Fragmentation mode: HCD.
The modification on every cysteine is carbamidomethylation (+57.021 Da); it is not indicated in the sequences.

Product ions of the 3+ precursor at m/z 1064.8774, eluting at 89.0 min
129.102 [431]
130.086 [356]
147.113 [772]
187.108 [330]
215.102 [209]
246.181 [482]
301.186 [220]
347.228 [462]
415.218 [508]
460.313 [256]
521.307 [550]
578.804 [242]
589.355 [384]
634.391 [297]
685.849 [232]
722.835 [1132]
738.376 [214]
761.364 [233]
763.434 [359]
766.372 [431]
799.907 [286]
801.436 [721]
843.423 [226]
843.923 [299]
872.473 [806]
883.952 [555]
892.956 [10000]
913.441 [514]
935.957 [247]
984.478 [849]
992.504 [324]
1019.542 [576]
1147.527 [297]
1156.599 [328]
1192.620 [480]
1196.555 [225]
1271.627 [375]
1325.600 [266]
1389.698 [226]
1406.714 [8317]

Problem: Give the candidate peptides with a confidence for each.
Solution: SEIRHTADRWRVSLDVN[+0.9840]HFAPDELTVK - high

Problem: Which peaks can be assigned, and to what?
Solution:
ion	m/z
y1-H2O	129.10
y1-NH3	130.09
y1	147.11
internal-VS	187.11
internal-DV	215.10
y2	246.18
y3	347.23
internal-VSLD	415.22
y4	460.31
y10(2+)	578.80
y5	589.36
y12(2+)	685.85
y14(2+)	799.91
y7	801.44
y15(2+)	843.42
y15(2+) 13C	843.92
y8	872.47
y16-H2O(2+)	883.95
y16(2+)	892.96
y9	1019.54
y10	1156.60
y11	1271.63

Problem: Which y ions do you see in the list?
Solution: y1, y2, y3, y4, y5, y7, y8, y9, y10, y11, y12, y14, y15 and y16.